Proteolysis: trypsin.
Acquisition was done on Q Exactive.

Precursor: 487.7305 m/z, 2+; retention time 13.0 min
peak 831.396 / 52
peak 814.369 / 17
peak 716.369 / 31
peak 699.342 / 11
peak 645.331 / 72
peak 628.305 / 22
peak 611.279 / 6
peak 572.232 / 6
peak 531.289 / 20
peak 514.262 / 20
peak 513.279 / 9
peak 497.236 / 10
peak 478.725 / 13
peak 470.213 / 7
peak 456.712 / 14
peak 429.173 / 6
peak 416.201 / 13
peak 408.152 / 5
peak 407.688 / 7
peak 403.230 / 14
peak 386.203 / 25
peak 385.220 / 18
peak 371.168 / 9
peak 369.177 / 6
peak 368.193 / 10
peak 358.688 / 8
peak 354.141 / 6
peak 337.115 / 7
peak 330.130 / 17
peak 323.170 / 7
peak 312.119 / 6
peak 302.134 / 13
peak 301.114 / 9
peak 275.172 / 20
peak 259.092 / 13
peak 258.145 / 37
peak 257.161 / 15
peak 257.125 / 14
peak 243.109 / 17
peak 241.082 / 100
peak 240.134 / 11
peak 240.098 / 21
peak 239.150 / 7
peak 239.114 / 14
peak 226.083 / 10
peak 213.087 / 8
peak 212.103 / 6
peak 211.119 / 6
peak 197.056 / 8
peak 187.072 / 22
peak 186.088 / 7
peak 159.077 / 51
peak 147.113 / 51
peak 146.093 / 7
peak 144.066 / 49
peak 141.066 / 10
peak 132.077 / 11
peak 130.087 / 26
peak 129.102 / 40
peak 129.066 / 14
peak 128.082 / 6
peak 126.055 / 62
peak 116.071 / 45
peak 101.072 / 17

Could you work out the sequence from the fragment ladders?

Precursor record: m/z 487.7305 | charge 2+ | neutral mass 973.446 Da.

From a start of water plus a proton (19.018), the y ions read from the C-terminal end:
y1 147.113: +128.095 = K
y2 275.172: +128.059 = Q
y3 403.230: +128.058 = Q
y4 531.289: +128.059 = Q
y5 645.331: +114.042 = N
y6 716.369: +71.038 = A
y7 831.396: +115.027 = D
Last y ion to MH+: 143.06 = T with the terminal +42.01

In the b series, reading runs from the N-terminus and begins at a proton (1.007):
b1 144.066: +143.059 = T with the terminal +42.01
b2 259.092: +115.026 = D
b3 330.130: +71.038 = A
b5 572.232: +242.102 = possibly N + Q (order not shown)
Step from the final b ion to the whole peptide (MH+ - H2O): 384.21 = residues not identified by this step

Record: peptide (ac)-TDANQQQK, matched; mass 973.446 Da, calculated.

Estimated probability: 0.99
Marked peaks:
101.072 immonium Q
116.071 a(1)+
129.102 y(1)-H2O+
130.087 y(1)-NH3+
144.066 b(1)+
147.113 y(1)+
159.077 DA-CO internal
186.088 AN internal
187.072 DA internal
241.082 b(2)-H2O+
243.109 NQ internal
257.125 QQ internal
257.161 y(2)-H2O+
258.145 y(2)-NH3+
259.092 b(2)+
275.172 y(2)+
301.114 DAN internal
302.134 a(3)+
312.119 b(3)-H2O+
323.170 y(5)++
330.130 b(3)+
358.688 y(6)++
371.168 NQQ internal
385.220 y(3)-H2O+
386.203 y(3)-NH3+
403.230 y(3)+
407.688 y(7)-NH3++
416.201 y(7)++
429.173 DANQ internal
478.725 precursor-H2O++
513.279 y(4)-H2O+
514.262 y(4)-NH3+
531.289 y(4)+
572.232 b(5)+
628.305 y(5)-NH3+
645.331 y(5)+
699.342 y(6)-NH3+
716.369 y(6)+
814.369 y(7)-NH3+
831.396 y(7)+